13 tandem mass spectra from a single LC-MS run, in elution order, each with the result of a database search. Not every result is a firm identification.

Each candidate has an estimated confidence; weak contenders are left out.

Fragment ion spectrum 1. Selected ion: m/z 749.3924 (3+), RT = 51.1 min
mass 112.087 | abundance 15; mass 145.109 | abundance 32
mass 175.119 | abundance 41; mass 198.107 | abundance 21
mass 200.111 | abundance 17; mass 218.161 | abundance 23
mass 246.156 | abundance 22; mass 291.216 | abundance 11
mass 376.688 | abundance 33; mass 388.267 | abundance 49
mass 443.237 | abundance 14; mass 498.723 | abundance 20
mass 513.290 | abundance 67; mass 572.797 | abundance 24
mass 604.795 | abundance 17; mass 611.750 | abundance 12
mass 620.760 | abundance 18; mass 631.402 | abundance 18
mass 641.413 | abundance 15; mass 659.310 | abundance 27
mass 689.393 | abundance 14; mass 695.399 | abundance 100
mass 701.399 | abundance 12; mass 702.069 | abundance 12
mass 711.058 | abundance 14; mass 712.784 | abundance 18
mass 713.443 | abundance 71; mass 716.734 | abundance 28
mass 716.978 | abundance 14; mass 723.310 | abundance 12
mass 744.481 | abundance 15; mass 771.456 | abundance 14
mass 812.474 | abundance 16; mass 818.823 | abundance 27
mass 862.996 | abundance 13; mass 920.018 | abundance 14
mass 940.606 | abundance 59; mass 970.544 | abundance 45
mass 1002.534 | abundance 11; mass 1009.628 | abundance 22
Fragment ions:
immonium R-NH3 112.087
tag ion 145.109
a1 218.161
b1 246.156
y1 291.216
y2 388.267
b3-H2O 443.237
y4 631.402
y9-H3PO4++ 641.413
y11-H3PO4++ 713.443
y5 744.481
y7 940.606
y8-H3PO4 1009.628
Peptide call: (+144.10)-TNTM(+15.99)NGSK(+144.10)S(+79.97)PVISRPK(+144.10) via the M+1 peak [more likely than not] or (+144.10)-TNT(+79.97)M(+15.99)N(+0.98)GSK(+144.10)SPVISRPK(+144.10) [less likely]
Neutral mass: 2245.155 Da (M+1 peak)

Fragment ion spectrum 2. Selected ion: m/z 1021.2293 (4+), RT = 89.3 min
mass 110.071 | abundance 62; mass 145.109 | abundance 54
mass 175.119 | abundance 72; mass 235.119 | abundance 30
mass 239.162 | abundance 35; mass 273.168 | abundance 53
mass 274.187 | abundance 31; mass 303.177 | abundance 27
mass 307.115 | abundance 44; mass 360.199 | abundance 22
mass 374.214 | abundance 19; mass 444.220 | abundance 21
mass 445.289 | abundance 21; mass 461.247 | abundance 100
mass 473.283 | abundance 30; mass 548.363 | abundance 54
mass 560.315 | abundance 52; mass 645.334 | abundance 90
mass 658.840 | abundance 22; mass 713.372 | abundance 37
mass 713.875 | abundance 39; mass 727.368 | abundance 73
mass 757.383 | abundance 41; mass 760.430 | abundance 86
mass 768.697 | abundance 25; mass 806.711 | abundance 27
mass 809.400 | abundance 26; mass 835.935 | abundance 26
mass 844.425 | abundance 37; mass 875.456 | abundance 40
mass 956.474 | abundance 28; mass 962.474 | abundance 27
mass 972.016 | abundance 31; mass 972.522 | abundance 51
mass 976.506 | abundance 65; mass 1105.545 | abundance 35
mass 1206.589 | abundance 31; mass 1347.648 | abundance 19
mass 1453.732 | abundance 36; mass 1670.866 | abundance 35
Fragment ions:
immonium H 110.071
tag ion 145.109
y1 175.119
int HP 235.119
b2 303.177
b3 360.199
y3 374.214
y4-NH3 444.220
a4 445.289
y4 461.247
b4 473.283
y5 560.315
b6 645.334
b12++ 658.840
b13++ 727.368
y7 760.430
b22+++ 768.697
b23+++ 806.711
b15++ 844.425
y8 875.456
y9 976.506
y10 1105.545
y11 1206.589
b13 1453.732
Peptide call: (+144.10)-TGGIGDSRPPSFHPHASGGSQENLDNDTETDSLVSAQR via the M+1 peak [about even] or (+144.10)-TGGIGDSRPPSFHPHASGGSQEN(+0.98)LDNDTETDSLVSAQR [less likely] or (+144.10)-TGGIGDSRPPSFHPHASGGSQENLDN(+0.98)DTETDSLVSAQR [less likely]
Neutral mass: 4080.888 Da (M+1 peak)

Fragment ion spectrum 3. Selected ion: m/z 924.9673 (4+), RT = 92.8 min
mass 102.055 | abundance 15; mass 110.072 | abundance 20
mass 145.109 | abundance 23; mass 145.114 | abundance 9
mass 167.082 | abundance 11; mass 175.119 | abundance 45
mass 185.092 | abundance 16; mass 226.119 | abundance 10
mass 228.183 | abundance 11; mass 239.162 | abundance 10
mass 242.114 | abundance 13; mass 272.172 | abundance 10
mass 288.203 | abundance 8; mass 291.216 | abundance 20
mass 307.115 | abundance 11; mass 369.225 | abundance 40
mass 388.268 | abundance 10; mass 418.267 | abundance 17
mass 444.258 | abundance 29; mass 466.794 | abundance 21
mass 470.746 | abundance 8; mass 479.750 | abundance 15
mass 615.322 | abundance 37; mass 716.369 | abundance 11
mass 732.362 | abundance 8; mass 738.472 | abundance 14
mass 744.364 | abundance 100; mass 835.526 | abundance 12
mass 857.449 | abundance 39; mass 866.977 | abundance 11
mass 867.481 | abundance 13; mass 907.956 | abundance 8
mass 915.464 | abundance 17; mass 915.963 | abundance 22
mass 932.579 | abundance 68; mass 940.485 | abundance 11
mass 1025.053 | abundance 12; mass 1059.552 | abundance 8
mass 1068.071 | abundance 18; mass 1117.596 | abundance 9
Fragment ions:
immonium E 102.055
tag ion 145.109
y1 175.119
y2 272.172
y3 369.225
y6++ 418.267
b3 444.258
y7++ 466.794
b5 615.322
a6 716.369
y5 738.472
b6 744.364
y6 835.526
b7 857.449
y13-H3PO4++ 866.977
y13-H3PO4++ M+1 867.481
y7 932.579
b8-H2O 940.485
b9 1059.552
y17-H3PO4++ 1068.071
y18-H3PO4++ 1117.596
Peptide call: (+144.10)-IADGNEITTGTM(+15.99)VSSIDSEK(+144.10)QDS(+79.97)PPPK(+144.10)PPR via the M+1 peak [more likely than not] or (+144.10)-IADGNEITTGTM(+15.99)VSSIDS(+79.97)EK(+144.10)QDSPPPK(+144.10)PPR via the M+1 peak [less likely]
Neutral mass: 3695.840 Da (M+1 peak)

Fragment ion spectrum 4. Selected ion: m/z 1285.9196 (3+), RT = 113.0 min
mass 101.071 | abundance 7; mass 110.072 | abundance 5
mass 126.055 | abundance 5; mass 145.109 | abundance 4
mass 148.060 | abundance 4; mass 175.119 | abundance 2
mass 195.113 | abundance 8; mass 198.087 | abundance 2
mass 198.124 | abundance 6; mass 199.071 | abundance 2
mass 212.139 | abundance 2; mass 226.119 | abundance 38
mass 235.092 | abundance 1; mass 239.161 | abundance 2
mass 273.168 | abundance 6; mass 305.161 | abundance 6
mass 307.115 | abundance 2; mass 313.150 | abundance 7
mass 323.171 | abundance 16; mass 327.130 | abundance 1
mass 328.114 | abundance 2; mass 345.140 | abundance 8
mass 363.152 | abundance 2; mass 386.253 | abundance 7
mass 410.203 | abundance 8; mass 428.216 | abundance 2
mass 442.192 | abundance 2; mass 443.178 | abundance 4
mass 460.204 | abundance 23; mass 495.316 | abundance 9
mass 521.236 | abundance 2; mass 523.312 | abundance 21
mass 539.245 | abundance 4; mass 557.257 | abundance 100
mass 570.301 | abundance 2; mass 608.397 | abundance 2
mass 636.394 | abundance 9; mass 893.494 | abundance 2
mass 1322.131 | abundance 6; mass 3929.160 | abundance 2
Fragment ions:
immonium Q 101.071
immonium H 110.072
tag ion 145.109
y1 148.060
int PP 195.113
int QP-CO 198.124
int QP 226.119
y2 235.092
b1 273.168
int PQS 313.150
int QPP 323.171
y3-H2O 345.140
y3 363.152
b2 386.253
int PPQS 410.203
y4-H2O 442.192
y4-NH3 443.178
y4 460.204
a3 495.316
b3 523.312
y5-H2O 539.245
y5 557.257
a4 608.397
b4 636.394
b7 893.494
Peptide call: (+144.10)-QLHIEGASLELSDDDTESK(+144.10)TS(+79.97)DVNDTQPPQSE via the M+2 peak [less likely] or (+144.10)-QLHIEGAS(+79.97)LELSDDDTESK(+144.10)TSDVNDTQPPQSE via the M+2 peak [less likely] or (+144.10)-QLHIEGASLELSDDDTES(+79.97)K(+144.10)TSDVNDTQPPQSE via the M+2 peak [less likely] or (+144.10)-QLHIEGASLELS(+79.97)DDDTESK(+144.10)TSDVNDTQPPQSE via the M+2 peak [less likely]
Neutral mass: 3854.737 Da (M+2 peak)

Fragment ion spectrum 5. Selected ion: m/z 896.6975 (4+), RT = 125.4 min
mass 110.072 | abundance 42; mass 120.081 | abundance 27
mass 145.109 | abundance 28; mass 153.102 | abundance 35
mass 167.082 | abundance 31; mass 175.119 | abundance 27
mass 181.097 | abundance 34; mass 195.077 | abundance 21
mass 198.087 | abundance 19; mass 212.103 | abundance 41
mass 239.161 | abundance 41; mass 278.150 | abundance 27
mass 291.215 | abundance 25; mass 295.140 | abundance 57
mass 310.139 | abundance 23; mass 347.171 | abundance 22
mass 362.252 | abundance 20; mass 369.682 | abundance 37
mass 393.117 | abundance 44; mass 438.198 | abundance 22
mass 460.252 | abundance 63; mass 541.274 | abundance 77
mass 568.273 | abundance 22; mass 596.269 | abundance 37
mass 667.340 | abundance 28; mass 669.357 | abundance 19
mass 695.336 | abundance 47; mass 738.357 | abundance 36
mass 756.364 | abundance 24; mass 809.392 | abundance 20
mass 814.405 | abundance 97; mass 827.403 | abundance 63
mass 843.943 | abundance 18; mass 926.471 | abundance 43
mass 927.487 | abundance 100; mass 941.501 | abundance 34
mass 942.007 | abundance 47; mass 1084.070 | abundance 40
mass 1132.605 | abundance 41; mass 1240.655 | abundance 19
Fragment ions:
tag ion 145.109
y1 175.119
int PN 212.103
int PPD 310.139
int PNT(+79.97) 393.117
int PPDQ 438.198
y4 460.252
b4 541.274
int PPDQSA 596.269
b6-H2O 738.357
b6 756.364
b7-H2O 809.392
y7 814.405
b7 827.403
b8 926.471
y8 927.487
y15++ 941.501
y15++ M+1 942.007
y18++ 1084.070
y19++ 1132.605
Peptide call: (+144.10)-SPPDQSAVPNT(+79.97)PPSTPVK(+144.10)LEEDLPQEPTSR via the M+2 peak [more likely than not] or (+144.10)-SPPDQSAVPN(+0.98)T(+79.97)PPSTPVK(+144.10)LEEDLPQEPTSR via the M+1 peak [less likely]
Neutral mass: 3582.761 Da (M+2 peak)

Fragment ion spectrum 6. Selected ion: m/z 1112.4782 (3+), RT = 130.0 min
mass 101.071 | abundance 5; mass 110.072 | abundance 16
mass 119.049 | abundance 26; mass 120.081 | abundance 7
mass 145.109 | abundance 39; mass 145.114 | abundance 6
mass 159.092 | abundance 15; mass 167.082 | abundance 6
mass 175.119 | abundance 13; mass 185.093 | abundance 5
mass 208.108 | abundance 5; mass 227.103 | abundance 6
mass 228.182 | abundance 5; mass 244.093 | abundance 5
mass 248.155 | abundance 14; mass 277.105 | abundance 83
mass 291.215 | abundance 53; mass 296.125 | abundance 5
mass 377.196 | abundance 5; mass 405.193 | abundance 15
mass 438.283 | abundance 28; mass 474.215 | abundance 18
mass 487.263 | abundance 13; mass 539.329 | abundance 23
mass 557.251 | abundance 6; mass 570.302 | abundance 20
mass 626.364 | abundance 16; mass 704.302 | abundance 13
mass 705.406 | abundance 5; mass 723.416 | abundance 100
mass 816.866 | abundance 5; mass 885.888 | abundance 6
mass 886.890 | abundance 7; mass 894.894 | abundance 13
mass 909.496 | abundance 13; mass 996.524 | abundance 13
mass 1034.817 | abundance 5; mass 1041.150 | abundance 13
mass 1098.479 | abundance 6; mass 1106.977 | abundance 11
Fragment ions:
immonium Q 101.071
immonium F 120.081
tag ion 145.109
immonium W 159.092
int PS-H2O 167.082
int PS 185.093
int PE 227.103
int EN 244.093
a1 248.155
y1 291.215
a2 377.196
b2 405.193
y2 438.283
b3-H3PO4 474.215
y3 539.329
y4 626.364
b5-H3PO4 704.302
y5-H2O 705.406
y5 723.416
b13-H3PO4++ 816.866
y6 909.496
y7 996.524
Peptide call: (+144.10)-MES(+79.97)TEENEDRLATSS(+79.97)PEQSWPSTFK(+144.10) via the M+1 peak [about even] or (+144.10)-MES(+79.97)TEENEDRLATS(+79.97)SPEQSWPSTFK(+144.10) via the M+1 peak [less likely] or (+144.10)-MEST(+79.97)EENEDRLATSS(+79.97)PEQSWPSTFK(+144.10) via the M+1 peak [less likely]
Neutral mass: 3334.413 Da (M+1 peak)

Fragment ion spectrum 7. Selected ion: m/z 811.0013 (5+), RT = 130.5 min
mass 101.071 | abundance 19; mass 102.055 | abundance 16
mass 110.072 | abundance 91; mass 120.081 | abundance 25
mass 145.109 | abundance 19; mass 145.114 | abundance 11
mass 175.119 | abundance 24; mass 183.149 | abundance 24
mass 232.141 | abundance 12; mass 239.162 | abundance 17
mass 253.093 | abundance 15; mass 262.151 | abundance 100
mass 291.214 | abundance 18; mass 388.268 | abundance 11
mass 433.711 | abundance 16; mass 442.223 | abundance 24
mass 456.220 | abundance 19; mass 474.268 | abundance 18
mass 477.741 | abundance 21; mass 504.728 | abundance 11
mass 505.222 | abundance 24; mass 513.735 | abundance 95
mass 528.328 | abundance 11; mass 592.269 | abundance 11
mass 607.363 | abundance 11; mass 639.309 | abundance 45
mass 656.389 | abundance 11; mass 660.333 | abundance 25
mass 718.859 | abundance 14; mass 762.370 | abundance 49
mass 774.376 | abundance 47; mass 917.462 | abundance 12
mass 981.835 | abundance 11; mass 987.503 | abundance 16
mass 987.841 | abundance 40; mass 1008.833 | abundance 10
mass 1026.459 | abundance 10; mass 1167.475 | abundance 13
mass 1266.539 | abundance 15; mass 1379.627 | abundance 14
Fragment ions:
immonium Q 101.071
immonium E 102.055
immonium H 110.072
tag ion 145.109
y1 175.119
b1 232.141
int HD 253.093
y2 262.151
b7++ 456.220
b3 474.268
b8-H2O++ 504.728
b8-NH3++ 505.222
b8++ 513.735
y5 592.269
b5 660.333
y11++ 718.859
b6 774.376
y24+++ 1008.833
b8 1026.459
Peptide call: (+144.10)-SLEGENHDPLSSVVK(+144.10)EEQM(+15.99)AESK(+144.10)LENESQDSR via the M+1 peak [highly likely]
Chemical formula: C158[13C]9H273N46[15N]3O65S
Calculated monoisotopic mass: 4048.9497 Da
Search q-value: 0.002
Neutral mass: 4049.970 Da (M+1 peak)

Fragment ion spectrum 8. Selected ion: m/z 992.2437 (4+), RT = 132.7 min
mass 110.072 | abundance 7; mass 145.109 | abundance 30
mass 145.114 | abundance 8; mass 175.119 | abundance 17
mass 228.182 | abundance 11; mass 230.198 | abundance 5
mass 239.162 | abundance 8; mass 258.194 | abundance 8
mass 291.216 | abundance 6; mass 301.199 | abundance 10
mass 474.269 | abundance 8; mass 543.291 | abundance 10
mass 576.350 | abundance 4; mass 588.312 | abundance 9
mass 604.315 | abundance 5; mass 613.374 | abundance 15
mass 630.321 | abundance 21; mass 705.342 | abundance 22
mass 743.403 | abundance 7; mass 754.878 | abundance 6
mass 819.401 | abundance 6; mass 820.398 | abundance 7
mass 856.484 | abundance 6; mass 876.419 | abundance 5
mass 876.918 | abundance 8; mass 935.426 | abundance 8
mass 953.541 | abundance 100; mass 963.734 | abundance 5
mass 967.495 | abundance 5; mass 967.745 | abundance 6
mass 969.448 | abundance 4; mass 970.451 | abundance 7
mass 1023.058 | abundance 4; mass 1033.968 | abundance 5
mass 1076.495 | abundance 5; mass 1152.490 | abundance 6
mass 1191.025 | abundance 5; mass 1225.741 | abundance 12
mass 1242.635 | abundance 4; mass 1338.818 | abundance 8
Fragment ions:
tag ion 145.109
y1 175.119
a1 230.198
b1 258.194
b3 474.269
y5 543.291
b4 588.312
b8-H3PO4++ 604.315
y10++ 613.374
y6 630.321
b10-H3PO4++ 705.342
y7 743.403
b11-H3PO4++ 754.878
b12-H3PO4++ 819.401
b6-H3PO4 820.398
y8 856.484
b13-H3PO4++ 876.419
b13-H3PO4++ M+1 876.918
b7-H3PO4 935.426
y9 953.541
b15-H3PO4++ 969.448
b16-H3PO4++ 1033.968
y10 1225.741
y11 1338.818
Peptide call: (+144.10)-ISENYS(+79.97)DK(+144.10)SDVENADESSSSILK(+144.10)PLISPAAER via the M+2 peak [highly likely] or (+144.10)-ISENYSDK(+144.10)S(+79.97)DVENADESSSSILK(+144.10)PLISPAAER via the M+2 peak [less likely]
Chemical formula: C157[13C]9H272N42[15N]3O64P
Calculated monoisotopic mass: 3962.9363 Da
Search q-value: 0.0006
Neutral mass: 3964.946 Da (M+2 peak)

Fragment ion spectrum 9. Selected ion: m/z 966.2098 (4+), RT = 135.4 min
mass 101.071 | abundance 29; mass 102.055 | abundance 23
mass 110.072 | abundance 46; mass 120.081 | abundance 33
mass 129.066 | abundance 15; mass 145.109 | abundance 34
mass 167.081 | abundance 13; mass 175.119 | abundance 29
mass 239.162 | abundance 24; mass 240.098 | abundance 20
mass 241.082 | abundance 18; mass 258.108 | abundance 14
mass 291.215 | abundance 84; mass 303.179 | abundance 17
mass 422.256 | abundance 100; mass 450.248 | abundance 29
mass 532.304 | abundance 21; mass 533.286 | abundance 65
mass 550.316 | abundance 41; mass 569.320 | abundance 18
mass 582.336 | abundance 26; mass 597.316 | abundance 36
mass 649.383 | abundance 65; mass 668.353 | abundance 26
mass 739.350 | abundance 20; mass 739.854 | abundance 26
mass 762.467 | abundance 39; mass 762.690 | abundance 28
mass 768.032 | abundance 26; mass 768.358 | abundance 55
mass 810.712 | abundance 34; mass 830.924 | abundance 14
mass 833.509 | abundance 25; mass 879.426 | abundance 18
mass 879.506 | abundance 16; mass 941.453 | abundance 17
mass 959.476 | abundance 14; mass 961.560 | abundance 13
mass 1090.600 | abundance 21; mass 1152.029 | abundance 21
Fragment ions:
immonium Q 101.071
immonium E 102.055
immonium H 110.072
immonium F 120.081
tag ion 145.109
int EQ-H2O 240.098
int EQ 258.108
y1 291.215
b2 303.179
y2 422.256
b3 450.248
y3-H2O 532.304
y3-NH3 533.286
y3 550.316
a4 569.320
b4 597.316
y4 649.383
b5 668.353
b12++ 739.350
b12++ M+1 739.854
y5 762.467
y6 833.509
b8 941.453
y16-H2O++ 959.476
y7 961.560
y8 1090.600
b21-H3PO4++ 1152.029
Peptide call: (+144.10)-ASFFAASDENHRPLS(+79.97)AASN(+0.98)SDQLEEQALVQMK(+144.10) via the M+1 peak [less likely] or (+144.10)-ASFFAASDEN(+0.98)HRPLS(+79.97)AASNSDQLEEQALVQMK(+144.10) via the M+1 peak [less likely] or (+144.10)-ASFFAASDENHRPLS(+79.97)AASNSDQLEEQALVQMK(+144.10) via the M+2 peak [less likely] or (+144.10)-ASFFAASDENHRPLSAASNS(+79.97)DQLEEQALVQMK(+144.10) via the M+2 peak [less likely]
Neutral mass: 3860.810 Da (M+1 peak)

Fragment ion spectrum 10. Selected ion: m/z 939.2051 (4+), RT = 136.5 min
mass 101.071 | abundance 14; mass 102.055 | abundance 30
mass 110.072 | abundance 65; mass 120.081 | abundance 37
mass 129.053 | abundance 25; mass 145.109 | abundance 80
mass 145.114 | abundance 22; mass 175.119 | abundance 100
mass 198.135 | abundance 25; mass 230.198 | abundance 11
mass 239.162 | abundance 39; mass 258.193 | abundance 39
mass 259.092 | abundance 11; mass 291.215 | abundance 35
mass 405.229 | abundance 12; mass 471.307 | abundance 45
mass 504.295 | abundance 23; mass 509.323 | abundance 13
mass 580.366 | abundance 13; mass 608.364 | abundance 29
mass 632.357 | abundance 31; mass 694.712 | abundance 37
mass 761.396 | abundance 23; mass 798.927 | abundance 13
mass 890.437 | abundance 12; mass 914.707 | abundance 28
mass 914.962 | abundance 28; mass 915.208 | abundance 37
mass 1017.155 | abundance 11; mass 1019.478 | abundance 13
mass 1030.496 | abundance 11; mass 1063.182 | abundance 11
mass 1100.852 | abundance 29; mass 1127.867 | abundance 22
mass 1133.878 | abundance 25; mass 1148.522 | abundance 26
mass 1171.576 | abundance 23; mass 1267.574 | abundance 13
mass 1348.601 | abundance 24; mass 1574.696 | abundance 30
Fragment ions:
immonium Q 101.071
immonium E 102.055
immonium H 110.072
immonium F 120.081
tag ion 145.109
y1 175.119
a1 230.198
b1 258.193
int EE 259.092
y3 405.229
b3 471.307
y4 504.295
a4 580.366
b4 608.364
y5 632.357
y6 761.396
y7 890.437
y8 1019.478
y17-H3PO4++ 1030.496
y9 1148.522
y11 1348.601
y13 1574.696
Peptide call: (+144.10)-IVNHLEK(+144.10)ESQEFLRS(+79.97)PEAEEEEEQVMVR via the M+1 peak [highly likely] or (+144.10)-IVNHLEK(+144.10)ES(+79.97)QEFLRSPEAEEEEEQVMVR via the M+1 peak [less likely]
Chemical formula: C152[13C]6H255N42[15N]2O57PS
Calculated monoisotopic mass: 3751.8008 Da
Neutral mass: 3752.791 Da (M+1 peak)

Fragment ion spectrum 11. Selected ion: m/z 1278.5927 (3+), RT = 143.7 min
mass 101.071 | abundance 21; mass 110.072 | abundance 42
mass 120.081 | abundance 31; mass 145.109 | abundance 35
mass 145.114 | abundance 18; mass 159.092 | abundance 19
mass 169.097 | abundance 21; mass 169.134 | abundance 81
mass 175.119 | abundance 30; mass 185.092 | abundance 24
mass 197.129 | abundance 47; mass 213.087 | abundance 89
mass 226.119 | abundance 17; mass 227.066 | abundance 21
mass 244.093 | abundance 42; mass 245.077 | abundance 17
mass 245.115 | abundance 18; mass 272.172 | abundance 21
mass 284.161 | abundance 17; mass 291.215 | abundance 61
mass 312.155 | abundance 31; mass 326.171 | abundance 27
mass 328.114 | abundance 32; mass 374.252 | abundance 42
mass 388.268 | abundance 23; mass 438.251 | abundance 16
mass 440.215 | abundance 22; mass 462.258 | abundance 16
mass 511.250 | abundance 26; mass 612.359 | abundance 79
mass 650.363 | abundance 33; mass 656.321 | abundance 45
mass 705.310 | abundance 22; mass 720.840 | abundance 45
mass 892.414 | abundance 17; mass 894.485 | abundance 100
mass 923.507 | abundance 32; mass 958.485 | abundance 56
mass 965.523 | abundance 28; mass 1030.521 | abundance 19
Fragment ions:
immonium Q 101.071
immonium F 120.081
tag ion 145.109
b3++ 272.172
y1 291.215
int PVD 312.155
int PVE 326.171
int DPD 328.114
y2-CH4SO 374.252
y2 438.251
int VQDP 440.215
b7-H3PO4++ 462.258
b7++ 511.250
b4-H3PO4 612.359
y4-CH4SO 650.363
b11-H3PO4++ 656.321
b11++ 705.310
b12-H3PO4++ 720.840
y6-CH4SO 894.485
b7-H3PO4 923.507
y6 958.485
y7-CH4SO 965.523
Peptide call: (+144.10)-LERS(+79.97)PVDESGDEVQDPDVPVENATAPFFEM(+15.99)K(+144.10) via the M+2 peak [about even] or (+144.10)-LERS(+79.97)PVDESGDEVQ(+0.98)DPDVPVENATAPFFEM(+15.99)K(+144.10) via the M+1 peak [less likely] or (+144.10)-LERS(+79.97)PVDESGDEVQDPDVPVEN(+0.98)ATAPFFEM(+15.99)K(+144.10) via the M+1 peak [less likely]
Neutral mass: 3832.756 Da (M+2 peak)

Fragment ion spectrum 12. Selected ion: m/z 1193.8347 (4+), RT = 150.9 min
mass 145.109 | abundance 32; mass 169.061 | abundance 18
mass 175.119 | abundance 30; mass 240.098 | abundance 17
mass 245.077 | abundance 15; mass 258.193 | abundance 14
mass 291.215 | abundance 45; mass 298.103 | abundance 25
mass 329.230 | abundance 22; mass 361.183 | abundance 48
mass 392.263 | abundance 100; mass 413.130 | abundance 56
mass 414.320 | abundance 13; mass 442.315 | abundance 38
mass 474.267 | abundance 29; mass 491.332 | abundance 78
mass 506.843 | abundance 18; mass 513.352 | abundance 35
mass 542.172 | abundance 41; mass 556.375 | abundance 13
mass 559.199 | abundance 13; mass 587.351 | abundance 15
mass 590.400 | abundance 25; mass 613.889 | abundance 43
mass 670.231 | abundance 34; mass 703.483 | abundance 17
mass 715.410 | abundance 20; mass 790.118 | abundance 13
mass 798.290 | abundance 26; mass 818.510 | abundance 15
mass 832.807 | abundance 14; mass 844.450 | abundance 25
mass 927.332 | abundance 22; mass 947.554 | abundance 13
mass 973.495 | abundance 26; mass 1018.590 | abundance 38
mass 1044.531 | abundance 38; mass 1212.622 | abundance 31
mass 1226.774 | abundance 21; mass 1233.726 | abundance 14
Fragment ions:
tag ion 145.109
y1 175.119
b1 258.193
b2 329.230
y3 361.183
a3 414.320
b3 442.315
y4 474.267
b7++ 506.843
b4 513.352
b8++ 556.375
y5 587.351
b9++ 613.889
y6 715.410
b19+++ 790.118
b20+++ 832.807
y7 844.450
y8 973.495
y9 1044.531
y11 1212.622
b9 1226.774
Peptide call: (+144.10)-IALALNK(+144.10)VDGPDVALK(+144.10)DSDQVAQS(+79.97)DGEES(+79.97)PAAEEQLLGER via the M+2 peak [about even] or (+144.10)-IALALNK(+144.10)VDGPDVALK(+144.10)DS(+79.97)DQVAQSDGEES(+79.97)PAAEEQLLGER via the M+2 peak [about even]
Neutral mass: 4771.310 Da (M+2 peak)

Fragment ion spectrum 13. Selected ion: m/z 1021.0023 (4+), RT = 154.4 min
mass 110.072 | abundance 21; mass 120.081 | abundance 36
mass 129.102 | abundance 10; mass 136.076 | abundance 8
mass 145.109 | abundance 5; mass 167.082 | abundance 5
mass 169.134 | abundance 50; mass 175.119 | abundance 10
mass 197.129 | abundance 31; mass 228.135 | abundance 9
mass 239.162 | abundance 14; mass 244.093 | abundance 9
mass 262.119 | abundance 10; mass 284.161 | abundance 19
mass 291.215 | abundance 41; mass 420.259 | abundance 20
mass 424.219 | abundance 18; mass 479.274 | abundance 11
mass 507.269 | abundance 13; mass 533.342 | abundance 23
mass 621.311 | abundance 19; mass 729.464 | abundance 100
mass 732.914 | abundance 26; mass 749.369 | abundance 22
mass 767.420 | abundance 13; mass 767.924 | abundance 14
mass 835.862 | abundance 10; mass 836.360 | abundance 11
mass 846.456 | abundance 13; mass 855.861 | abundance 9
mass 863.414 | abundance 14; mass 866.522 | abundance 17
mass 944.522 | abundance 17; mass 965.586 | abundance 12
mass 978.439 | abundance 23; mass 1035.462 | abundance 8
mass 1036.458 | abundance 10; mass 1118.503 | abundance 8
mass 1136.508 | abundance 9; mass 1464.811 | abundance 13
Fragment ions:
immonium H 110.072
immonium F 120.081
tag ion 145.109
int VP-CO 169.134
int VP 197.129
int GLG 228.135
int EN 244.093
int FN 262.119
int PVS 284.161
y1 291.215
y2 420.259
a4 479.274
b4 507.269
y3 533.342
b5 621.311
y5 729.464
y12++ 732.914
b6 749.369
y13-H2O++ 767.420
y13-H2O++ M+1 767.924
y15-H2O++ 846.456
b7 863.414
y6 866.522
y17-H2O++ 944.522
y7 965.586
b8 978.439
b9 1035.462
b9 M+1 1036.458
b10-H3PO4 1118.503
y12 1464.811
Peptide call: (+144.10)-GTGFNQNN(+0.98)GT(+79.97)GSENFGLGVVPVSASPSSVEVHPVLEK(+144.10) [about even] or (+144.10)-GTGFNQNNGTGSENFGLGVVPVSAS(+79.97)PSSVEVHPVLEK(+144.10) via the M+1 peak [less likely]
Neutral mass: 4079.980 Da

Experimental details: Organism of origin: Mus musculus. Recorded for this sample: material: primary astrocytes; extract: singly phosphorylated peptides; fraction: 2. The protease used was trypsin. Instrument of acquisition: Q Exactive.